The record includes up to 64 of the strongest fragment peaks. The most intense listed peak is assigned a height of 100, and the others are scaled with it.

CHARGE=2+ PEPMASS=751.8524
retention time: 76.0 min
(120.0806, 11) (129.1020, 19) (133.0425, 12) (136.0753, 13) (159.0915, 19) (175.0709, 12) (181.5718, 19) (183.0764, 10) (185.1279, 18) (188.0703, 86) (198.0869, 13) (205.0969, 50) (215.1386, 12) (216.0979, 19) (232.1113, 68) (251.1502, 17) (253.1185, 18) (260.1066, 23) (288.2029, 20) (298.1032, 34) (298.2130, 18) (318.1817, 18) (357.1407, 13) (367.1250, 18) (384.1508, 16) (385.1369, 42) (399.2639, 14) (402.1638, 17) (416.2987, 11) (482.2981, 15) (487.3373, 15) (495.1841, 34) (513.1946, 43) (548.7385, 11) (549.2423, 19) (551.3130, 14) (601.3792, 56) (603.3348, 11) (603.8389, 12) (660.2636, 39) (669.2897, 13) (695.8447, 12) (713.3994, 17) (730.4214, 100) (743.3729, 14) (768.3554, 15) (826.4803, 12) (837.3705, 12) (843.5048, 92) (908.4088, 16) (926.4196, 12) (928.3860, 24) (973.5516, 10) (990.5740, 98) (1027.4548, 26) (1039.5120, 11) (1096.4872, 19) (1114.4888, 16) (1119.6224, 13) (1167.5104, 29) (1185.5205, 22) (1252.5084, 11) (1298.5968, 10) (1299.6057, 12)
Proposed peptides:
1) C(+57.02)VTAETHEVSALW (confident)
Calculated mass: 1501.6871 Da
Explained intensity: 23%
Protein match: Amine oxidase [flavin-containing] B (MAOB, P27338)
Protein positions: 172-184
Measured neutral mass: 1501.690 Da
Peaks accounted for:
232.1113: a2
205.0969: y1
1167.5104: b11-H2O
1027.4548: b9
928.3860: b8
260.1066: b2
1185.5205: b11
159.0915: immonium W
1096.4872: b10-H2O
318.1817: y2
1114.4888: b10
133.0425: a1
1299.6057: b12 iso1
548.7385: b10-H2O^2
1298.5968: b12

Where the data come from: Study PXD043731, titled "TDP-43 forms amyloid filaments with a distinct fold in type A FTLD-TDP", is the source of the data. The sample under study is from Homo sapiens. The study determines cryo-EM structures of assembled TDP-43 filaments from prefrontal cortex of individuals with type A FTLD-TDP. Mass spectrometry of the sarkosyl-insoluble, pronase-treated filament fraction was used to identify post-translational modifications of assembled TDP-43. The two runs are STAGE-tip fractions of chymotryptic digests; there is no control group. The proteins had been digested by chymotrypsin. These are HCD spectra acquired on Orbitrap Eclipse.